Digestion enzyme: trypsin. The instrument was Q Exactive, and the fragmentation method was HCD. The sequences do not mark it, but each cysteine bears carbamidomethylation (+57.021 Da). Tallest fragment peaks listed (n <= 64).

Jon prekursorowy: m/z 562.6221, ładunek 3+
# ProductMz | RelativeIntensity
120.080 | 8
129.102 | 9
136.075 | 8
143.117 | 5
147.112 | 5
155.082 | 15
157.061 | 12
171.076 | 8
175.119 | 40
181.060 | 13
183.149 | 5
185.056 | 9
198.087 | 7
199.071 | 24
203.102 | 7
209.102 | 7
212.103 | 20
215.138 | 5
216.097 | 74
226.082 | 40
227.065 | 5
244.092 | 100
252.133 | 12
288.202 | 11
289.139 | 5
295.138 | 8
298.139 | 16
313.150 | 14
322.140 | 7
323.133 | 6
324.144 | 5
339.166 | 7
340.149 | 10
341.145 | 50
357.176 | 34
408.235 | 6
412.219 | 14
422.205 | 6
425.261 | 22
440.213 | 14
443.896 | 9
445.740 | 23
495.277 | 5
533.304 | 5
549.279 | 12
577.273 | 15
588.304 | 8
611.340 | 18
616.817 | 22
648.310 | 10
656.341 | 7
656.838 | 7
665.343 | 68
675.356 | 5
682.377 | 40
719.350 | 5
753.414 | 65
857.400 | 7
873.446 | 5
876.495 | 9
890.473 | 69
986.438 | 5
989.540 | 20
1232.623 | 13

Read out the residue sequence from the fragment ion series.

Precursor (3+) at m/z 562.6221: neutral mass 1684.844 Da.

y series from the C-terminal end, starting value H2O + H+ (19.018):
y1 175.119: +156.101 = R
y2 288.202: +113.083 = L/I
y3 425.261: +137.059 = H
y4 611.340: +186.079 = W
y5 682.377: +71.037 = A
y6 753.414: +71.037 = A
y7 890.473: +137.059 = H
y8 989.540: +99.067 = V
y ion 1232.623: +243.083 = a gap that may be D + Q, or E + N, or G + W (this step gives no order)
Step from the last y ion to MH+: 453.23 = residues left unassigned

Reading from the N-terminal end, the b series starts at a proton (1.007):
b2 244.092: +243.085 = a gap that may be D + Q, or E + N, or G + W (this step gives no order)
b3 357.176: +113.084 = L/I

Across the two ladders, b 357.176 to the complement of y 1232.623: 97.06 = P

Result: {243.085}LP{243.083}VHAAWHLR, incomplete where a mass is shown. Leu and Ile weigh the same, so both are written L.

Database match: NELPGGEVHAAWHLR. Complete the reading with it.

243.085: NE, 243.086 by calculation
243.083: GGE, 243.086 by calculation
Its calculated mass is 1684.843 Da, and the precursor gives 1684.844.

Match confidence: 99%
Matched peaks: y1 (175.119), y2 (288.202), y3 (425.261), y4 (611.340), y5 (682.377), y6 (753.414), y7 (890.473), y7++ (445.740), y8 (989.540), y8++ (495.277), y10++ (588.304), y11 (1232.623), y11++ (616.817), y12++ (665.343), y12+++ (443.896), b2 (244.092), b3 (357.176), y3-NH3 (408.235), y7-NH3 (873.446), y12-H2O++ (656.341), b2-H2O (226.082), b2-NH3 (227.065), b3-H2O (339.166), b3-NH3 (340.149), a2 (216.097), int(PG) (155.082), int(HA) (209.102), int(PGG) (212.103), int(WH) (324.144), int(PGGE) (341.145), int(PGGEV) (440.213), int(PGGEVH) (577.273), y12-H2O++ isotope (656.838)